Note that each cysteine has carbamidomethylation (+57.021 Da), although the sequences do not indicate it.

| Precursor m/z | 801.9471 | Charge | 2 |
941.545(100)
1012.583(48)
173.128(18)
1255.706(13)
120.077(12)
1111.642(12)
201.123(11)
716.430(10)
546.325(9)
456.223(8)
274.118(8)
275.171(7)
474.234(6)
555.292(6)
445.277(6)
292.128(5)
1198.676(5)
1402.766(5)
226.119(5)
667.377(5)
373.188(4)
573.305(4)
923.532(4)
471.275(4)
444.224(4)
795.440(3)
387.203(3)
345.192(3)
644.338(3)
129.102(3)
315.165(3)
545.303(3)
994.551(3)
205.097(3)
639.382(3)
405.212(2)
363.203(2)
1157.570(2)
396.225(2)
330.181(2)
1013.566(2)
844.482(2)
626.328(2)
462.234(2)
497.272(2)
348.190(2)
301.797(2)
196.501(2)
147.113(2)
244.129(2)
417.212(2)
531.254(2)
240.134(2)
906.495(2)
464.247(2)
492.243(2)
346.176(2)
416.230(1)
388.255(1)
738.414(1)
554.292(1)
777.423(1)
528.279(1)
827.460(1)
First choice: SIFGSVAPQGLTGIGAK (prob. 99%)
Mods: none | Chemical formula: C72H119N19O22 | Monoisotopic mass: 1601.8777 Da | Precursor error: +1.2 ppm | Intensity explained: 79% | Cleavages seen: 13 of 16 | Source protein: DDHD domain-containing protein (SMACR_06163, A0A8S8ZV83) | Protein positions: 801-817 | Organism: Sordaria macrospora | Neutral mass: 1601.880 Da
Assignments:
129.102,y1-H2O
147.113,y1
173.128,a2
201.123,b2
205.097,internal FG
226.119,internal PQ
244.129,internal GSV
274.118,internal FGS-H2O
275.171,y3
292.128,internal FGS
315.165,internal GSVA
330.181,b3-H2O
348.190,b3
387.203,b4-H2O
388.255,y4
396.225,internal VAPQ
405.212,b4
445.277,y5
464.247,a5
471.275,y10^2
474.234,b5-H2O
492.243,b5
497.272,internal PQGLT
546.325,y6
554.292,internal PQGLTG
573.305,b6-H2O
644.338,b7-H2O
716.430,y8
827.460,y9-NH3
844.482,y9
923.532,y10-H2O
941.545,y10
1012.583,y11
1111.642,y12
1198.676,y13
1255.706,y14
1402.766,y15

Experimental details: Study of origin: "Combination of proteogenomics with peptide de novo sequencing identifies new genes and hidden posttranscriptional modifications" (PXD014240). The sample was sourced from Sordaria macrospora. Sample conditions: strain: R19027 (wild type); genotype: wild type; genome: PRJNA391581; material: mycelium; time: 7 days; medium: BMM liquid medium; method: trypsin digestion, pH 8. Proteins were subjected to digestion with trypsin.